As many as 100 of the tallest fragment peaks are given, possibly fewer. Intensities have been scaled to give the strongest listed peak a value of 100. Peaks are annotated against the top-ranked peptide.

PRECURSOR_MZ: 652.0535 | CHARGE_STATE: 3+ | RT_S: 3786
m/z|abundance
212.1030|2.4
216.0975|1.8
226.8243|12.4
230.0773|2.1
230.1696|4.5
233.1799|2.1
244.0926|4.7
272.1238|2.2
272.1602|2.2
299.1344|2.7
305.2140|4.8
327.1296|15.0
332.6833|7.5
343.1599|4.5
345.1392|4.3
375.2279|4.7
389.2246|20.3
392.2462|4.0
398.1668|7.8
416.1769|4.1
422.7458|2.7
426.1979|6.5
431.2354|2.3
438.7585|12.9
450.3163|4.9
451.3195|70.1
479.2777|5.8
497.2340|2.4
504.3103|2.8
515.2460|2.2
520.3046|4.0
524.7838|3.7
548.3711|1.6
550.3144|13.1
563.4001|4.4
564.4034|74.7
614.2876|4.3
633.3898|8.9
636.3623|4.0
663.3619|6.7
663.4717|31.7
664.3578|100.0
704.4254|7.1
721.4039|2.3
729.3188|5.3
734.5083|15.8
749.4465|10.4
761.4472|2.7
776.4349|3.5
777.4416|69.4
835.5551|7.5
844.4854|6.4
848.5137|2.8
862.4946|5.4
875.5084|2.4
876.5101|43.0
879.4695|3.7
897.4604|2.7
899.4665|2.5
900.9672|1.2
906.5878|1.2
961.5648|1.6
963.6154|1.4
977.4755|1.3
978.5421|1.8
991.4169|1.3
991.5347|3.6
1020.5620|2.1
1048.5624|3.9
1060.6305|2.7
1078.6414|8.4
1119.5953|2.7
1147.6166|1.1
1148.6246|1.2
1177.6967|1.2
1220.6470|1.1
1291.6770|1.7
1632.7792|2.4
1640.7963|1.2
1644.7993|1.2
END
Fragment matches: 451.3195 = y1 | 564.4034 = y2 | 663.4717 = y3 | 734.5083 = y4 | 835.5551 = y5 | 906.5878 = y6 | 963.6154 = y7 | 1078.6414 = y8 | 392.2462 = b1 | 479.2777 = b2 | 550.3144 = b3 | 664.3578 = b4 | 777.4416 = b5 | 876.5101 = b6 | 991.5347 = b7 | 1048.5624 = b8 | 1119.5953 = b9 | 1220.6470 = b10 | 1291.6770 = b11 | 1060.6305 = y8-H2O | 636.3623 = a4 | 749.4465 = a5 | 848.5137 = a6 | 1020.5620 = a8 | 244.0926 = int N(deam)GA | 272.1238 = int VN(deam)G | 272.1602 = int TAV | 343.1599 = int VN(deam)GA | 345.1392 = int N(deam)GAT | 305.2140 = intact tag
Best match: (tmtpro)-SSANIVN(deam)GATAVIK(tmtpro) (near certain)
Chemical formula: C73[13C]14H150N18[15N]4O27
Calculated monoisotopic mass: 1953.1392 Da
Matched intensity: 70%
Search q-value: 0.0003
Organism: Bdellovibrio bacteriovorus
Order taken from the database: none

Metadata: enzyme=trypsin. The instrument was Orbitrap Fusion Lumos.